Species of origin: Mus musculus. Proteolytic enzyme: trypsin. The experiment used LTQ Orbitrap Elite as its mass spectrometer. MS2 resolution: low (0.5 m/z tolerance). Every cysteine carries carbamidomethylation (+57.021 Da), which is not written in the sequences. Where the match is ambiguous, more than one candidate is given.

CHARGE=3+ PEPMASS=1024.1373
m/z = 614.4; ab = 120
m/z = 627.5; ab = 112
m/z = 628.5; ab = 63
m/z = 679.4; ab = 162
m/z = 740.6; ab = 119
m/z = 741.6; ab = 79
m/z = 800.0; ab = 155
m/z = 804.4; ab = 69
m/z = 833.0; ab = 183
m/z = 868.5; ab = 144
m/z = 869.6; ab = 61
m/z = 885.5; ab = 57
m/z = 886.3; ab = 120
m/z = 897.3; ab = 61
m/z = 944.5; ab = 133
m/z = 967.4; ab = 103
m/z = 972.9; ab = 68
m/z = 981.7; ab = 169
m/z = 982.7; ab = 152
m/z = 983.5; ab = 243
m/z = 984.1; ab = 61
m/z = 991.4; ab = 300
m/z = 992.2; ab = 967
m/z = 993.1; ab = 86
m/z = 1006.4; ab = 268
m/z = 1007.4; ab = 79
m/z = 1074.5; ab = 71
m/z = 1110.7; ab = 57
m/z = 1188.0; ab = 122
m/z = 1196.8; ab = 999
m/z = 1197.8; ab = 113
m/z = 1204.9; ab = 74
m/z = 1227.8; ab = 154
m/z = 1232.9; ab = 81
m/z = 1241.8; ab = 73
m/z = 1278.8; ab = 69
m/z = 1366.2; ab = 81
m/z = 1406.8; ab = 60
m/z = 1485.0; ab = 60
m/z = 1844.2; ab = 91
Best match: GLP[+15.9949]GPP[+15.9949]GAP[+15.9949]GPQGFQGPPGEPGEPGGSGP[+15.9949]M[+15.9949]GPR [unlikely] or GLP[+15.9949]GP[+15.9949]PGAP[+15.9949]GPQGFQGPPGEPGEP[+15.9949]GGSGPM[+15.9949]GPR [unlikely] or GLP[+15.9949]GP[+15.9949]PGAP[+15.9949]GPQGFQGPPGEPGEP[+15.9949]GGSGP[+15.9949]MGPR [unlikely]
These differ only in where the modification sits.
Peaks accounted for, assuming the first:
- y(13)++, 614.4
- b(8)+, 679.4
- y(17)++, 804.4
- y(18)++, 833.0
- y(19)++, 897.3
- y(10)+, 944.5
- b(12)+, 1074.5
- y(25)-H2O++ or y(25)-NH3++, 1188.0
- y(25)++, 1196.8
- y(13)+, 1227.8
- b(28)++, 1241.8
- b(14)+, 1278.8
- b(15)+, 1406.8
- b(20)+, 1844.2